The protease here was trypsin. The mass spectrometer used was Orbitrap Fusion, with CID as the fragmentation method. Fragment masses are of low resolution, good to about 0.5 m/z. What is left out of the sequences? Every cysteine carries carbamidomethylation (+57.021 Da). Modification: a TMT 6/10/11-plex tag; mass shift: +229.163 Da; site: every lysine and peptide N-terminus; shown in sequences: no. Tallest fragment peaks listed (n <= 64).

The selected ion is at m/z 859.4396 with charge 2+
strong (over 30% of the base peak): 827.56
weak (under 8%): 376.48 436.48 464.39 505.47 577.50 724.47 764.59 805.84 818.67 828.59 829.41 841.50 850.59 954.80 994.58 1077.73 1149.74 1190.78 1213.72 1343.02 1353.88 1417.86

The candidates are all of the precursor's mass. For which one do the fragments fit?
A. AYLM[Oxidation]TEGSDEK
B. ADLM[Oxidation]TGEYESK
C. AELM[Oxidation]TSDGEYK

A, which is AYLM[Oxidation]TEGSDEK. The matched b and y ions number 11 for A, 3 for B and 4 for C.

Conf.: confident, 99%
Marked peaks: 376.48 is y1+; 505.47 is y2+; 764.59 is y5+; 464.39 is b2+; 577.50 is b3+; 1213.72 is b9+; 850.59 is parent-H2O++